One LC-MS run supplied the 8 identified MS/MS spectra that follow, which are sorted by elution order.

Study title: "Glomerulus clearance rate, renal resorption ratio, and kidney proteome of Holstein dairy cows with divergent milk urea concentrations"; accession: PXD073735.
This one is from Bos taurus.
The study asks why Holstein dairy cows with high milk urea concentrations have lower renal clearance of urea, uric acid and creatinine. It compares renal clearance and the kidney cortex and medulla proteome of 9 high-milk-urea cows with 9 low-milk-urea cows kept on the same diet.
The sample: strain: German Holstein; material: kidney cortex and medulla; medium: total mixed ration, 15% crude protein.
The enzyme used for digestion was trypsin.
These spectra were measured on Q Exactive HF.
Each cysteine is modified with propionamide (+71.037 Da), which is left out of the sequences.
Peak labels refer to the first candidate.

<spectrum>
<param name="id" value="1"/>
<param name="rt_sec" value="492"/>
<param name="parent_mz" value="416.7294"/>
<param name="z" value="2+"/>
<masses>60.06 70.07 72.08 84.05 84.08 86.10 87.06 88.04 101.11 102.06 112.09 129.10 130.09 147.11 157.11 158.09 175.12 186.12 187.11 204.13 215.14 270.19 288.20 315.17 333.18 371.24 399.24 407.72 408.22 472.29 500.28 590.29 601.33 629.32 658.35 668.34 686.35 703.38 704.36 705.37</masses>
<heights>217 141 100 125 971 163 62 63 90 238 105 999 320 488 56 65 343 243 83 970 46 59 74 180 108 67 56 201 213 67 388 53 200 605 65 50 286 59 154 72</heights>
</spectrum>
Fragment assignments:
147.11	y1+ +K
204.13	y2+ +G
333.18	y3+ +E
270.19	b2+ +RL
371.24	b3+ +T
500.28	b4+ +E
629.32	b5+ +E
315.17	b5++
686.35	b6+ +G
129.10	y1-H2O+
130.09	y1-NH3+
186.12	y2-H2O+
187.11	y2-NH3+
668.34	b6-H2O+
472.29	a4+
601.33	a5+
658.35	a6+
407.72	prec-H2O++
215.14	int(LT)
84.05	imm(E-H2O)
84.08	imm(K-NH3)
86.10	imm(L/I)
101.11	imm(K)
102.06	imm(E)
112.09	imm(R-NH3)
Top candidate: RLTEEGK - 99%
Formula: C34H61N11O13 | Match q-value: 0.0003 | Protein: Protein FAM151A (FAM151A, F1N3E9)

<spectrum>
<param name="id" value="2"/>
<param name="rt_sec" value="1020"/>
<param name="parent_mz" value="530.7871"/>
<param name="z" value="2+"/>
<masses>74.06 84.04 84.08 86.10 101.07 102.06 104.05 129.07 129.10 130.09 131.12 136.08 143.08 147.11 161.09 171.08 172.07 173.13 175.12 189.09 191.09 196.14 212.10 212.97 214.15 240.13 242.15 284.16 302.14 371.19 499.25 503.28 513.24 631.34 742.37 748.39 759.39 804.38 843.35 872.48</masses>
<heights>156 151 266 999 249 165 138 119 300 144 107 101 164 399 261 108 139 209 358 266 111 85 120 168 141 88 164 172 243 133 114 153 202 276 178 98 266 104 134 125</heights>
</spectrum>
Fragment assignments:
147.11	y1+ +K
503.28	y4+ +EQV
631.34	y5+ +Q
759.39	y6+ +Q
872.48	y7+ +L
189.09	b2+ +TS
129.10	y1-H2O+
130.09	y1-NH3+
742.37	y6-NH3+
371.19	y6-H2O++
171.08	b2-H2O+
284.16	b3-H2O+
74.06	a1+
161.09	a2+
214.15	int(LQ-CO)
242.15	int(LQ)
499.25	int(LQQE)
84.04	imm(E-H2O)
84.08	imm(K-NH3)
86.10	imm(L/I)
101.07	imm(Q)
102.06	imm(E)
Top candidate: TSLQQEQVK - 99%
Formula: C44H77N13O17 | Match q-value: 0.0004 | Protein: E3 ubiquitin-protein ligase MYCBP2 (MYCBP2, A0AAA9SEE8)

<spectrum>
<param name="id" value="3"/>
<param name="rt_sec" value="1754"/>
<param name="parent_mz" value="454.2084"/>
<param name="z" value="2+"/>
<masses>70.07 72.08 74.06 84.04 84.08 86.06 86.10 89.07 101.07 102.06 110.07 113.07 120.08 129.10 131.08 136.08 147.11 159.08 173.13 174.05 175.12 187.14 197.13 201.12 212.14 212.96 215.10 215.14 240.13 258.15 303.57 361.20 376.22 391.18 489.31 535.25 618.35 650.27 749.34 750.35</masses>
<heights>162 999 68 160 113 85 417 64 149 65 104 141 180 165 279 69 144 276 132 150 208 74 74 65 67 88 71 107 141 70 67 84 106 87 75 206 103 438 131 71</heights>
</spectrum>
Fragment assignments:
175.12	y1+ +R
361.20	y2+ +W
535.25	y3+ +C
650.27	y4+ +D
749.34	y5+ +V
159.08	b2+ +GT
258.15	b3+ +V
240.13	b3-H2O+
131.08	a2+
173.13	int(TV-CO)
201.12	int(TV)
215.10	int(VD)
72.08	imm(V)
74.06	imm(T)
Top candidate: GTVDCWR - 99%
Formula: C38H58N12O12S | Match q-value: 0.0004

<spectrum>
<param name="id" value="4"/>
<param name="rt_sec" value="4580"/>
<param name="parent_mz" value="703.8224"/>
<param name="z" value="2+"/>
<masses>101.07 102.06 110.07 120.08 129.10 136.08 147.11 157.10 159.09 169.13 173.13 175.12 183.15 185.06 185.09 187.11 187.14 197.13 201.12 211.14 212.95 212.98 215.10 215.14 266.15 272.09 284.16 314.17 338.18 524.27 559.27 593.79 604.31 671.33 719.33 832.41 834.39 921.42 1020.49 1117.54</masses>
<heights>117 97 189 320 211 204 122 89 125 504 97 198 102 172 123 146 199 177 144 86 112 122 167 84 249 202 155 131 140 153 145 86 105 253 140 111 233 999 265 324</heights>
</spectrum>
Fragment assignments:
175.12	y1+ +R
338.18	y2+ +Y
524.27	y3+ +W
671.33	y4+ +F
834.39	y5+ +Y
921.42	y6+ +S
1020.49	y7+ +V
1117.54	y8+ +P
559.27	y8++
593.79	y9-H2O++
185.06	b2-H2O+
272.09	b3-H2O+
157.10	int(SP-CO)
169.13	int(PV-CO)
185.09	int(SP)
187.11	int(VS)
197.13	int(PV)
266.15	int(SPV-H2O)
284.16	int(SPV)
120.08	imm(F)
136.08	imm(Y)
159.09	imm(W)
Top candidate: DSSPVSYFWYR - 99%
Formula: C67H87N15O19 | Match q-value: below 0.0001

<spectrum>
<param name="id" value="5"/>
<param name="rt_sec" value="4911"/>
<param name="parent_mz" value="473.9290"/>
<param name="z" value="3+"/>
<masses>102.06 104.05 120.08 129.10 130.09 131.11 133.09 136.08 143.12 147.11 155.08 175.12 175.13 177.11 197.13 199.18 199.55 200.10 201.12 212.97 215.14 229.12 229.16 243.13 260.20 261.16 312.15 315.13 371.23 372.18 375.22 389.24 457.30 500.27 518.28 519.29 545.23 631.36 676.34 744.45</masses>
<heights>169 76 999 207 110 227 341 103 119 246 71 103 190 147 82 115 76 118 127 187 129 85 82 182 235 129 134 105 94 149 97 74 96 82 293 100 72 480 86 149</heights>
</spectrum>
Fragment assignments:
147.11	y1+ +K
260.20	y2+ +L
389.24	y3+ +E
518.28	y4+ +E
631.36	y5+ +L
744.45	y6+ +L
200.10	b2+ +AQ
315.13	b3+ +D
676.34	b6+ +LTF
129.10	y1-H2O+
130.09	y1-NH3+
371.23	y3-H2O+
500.27	y4-H2O+
197.13	int(LT-H2O)
201.12	int(DL-CO)
215.14	int(LT)
229.12	int(DL)
243.13	int(LE)
372.18	int(LEE)
102.06	imm(E)
120.08	imm(F)
Top candidate: AQDLTFLLEELK - 99%
Formula: C65H106N14O21 | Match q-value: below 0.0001 | Protein: Nesprin-2 (SYNE2, F1MF78)

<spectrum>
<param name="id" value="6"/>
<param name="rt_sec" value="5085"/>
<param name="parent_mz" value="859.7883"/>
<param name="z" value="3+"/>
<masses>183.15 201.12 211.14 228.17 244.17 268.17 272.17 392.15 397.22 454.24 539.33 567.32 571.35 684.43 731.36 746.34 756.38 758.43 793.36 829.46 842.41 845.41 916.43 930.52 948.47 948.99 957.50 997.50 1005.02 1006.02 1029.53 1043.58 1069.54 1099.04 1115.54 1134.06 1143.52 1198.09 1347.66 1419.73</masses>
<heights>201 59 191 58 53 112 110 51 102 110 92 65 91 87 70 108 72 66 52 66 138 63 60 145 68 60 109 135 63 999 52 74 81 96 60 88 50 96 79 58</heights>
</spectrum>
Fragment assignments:
272.17	y2+ +PR
571.35	y5+ +SLV
684.43	y6+ +I
957.50	y16++
1006.02	y17++ +P
1099.04	y18++ +W
268.17	b3+ +GLP
567.32	b5+ +LW
948.47	y16-H2O++
948.99	y16-NH3++
997.50	y17-NH3++
539.33	a5+
183.15	int(LP-CO)
201.12	int(IS)
211.14	int(LP)
Top candidate: GLPLWPPFNHAEEYLEISLVPR - 90%
Formula: C123H181N29O32 | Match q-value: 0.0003 | Protein: Carboxylic ester hydrolase (CES3, F1MI11)

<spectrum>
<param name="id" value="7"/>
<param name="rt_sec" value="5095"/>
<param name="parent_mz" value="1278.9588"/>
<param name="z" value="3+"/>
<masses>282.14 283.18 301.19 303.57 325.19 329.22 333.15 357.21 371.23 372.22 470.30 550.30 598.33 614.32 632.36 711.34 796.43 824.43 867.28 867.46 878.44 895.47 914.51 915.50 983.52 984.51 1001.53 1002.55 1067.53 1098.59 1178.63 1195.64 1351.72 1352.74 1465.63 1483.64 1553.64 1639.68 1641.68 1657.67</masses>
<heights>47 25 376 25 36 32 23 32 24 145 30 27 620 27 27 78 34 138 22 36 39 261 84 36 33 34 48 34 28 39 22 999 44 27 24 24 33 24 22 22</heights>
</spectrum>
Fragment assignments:
301.19	y3+ +PGK
372.22	y4+ +A
914.51	y9+
1001.53	y10+ +S
1098.59	y11+ +P
1195.64	y12+ +P
598.33	y12++
1351.72	y14+ +GV
357.21	b4+
470.30	b5+ +L
1483.64	b13+
283.18	y3-H2O+
983.52	y10-H2O+
984.51	y10-NH3+
1178.63	y12-NH3+
1465.63	b13-H2O+
1553.64	b14-NH3+
1639.68	b15-H2O+
329.22	a4+
282.14	int(PPS)
325.19	int(PNI)
333.15	int(QFG)
371.23	int(SGIL)
614.32	int(PANFIA)
Top candidate: VSGILFNDEMDDFSSPNIINQFGVPPSPANFIAPGK - 90%
Formula: C174H260N42O54S | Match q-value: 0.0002 | Protein: Glutathione hydrolase (GGT1, G3N2D8)

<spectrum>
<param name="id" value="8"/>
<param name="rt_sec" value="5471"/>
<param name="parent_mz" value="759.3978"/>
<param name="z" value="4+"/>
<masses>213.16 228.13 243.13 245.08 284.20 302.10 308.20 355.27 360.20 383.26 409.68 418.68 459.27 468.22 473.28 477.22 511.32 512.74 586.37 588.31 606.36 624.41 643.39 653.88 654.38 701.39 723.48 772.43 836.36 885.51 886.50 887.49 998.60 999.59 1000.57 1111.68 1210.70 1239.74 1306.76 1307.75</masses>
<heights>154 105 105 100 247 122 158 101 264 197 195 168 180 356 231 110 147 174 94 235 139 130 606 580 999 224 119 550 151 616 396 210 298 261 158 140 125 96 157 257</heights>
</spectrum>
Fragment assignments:
360.20	y3+ +NAR
473.28	y4+ +I
586.37	y5+ +L
643.39	y6+ +G
772.43	y7+ +E
885.51	y8+ +L
998.60	y9+ +I
1111.68	y10+ +L
1239.74	y11+ +Q
836.36	b8-H2O+
284.20	int(GLI)
Top candidate: M(+15.99)ATAFNTTVAALEDELTQLILEGLINAR - 90%
Formula: C132H220N34O45S | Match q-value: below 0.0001 | Protein: COP9 signalosome complex subunit 1 (GPS1, A0AAA9S1F3)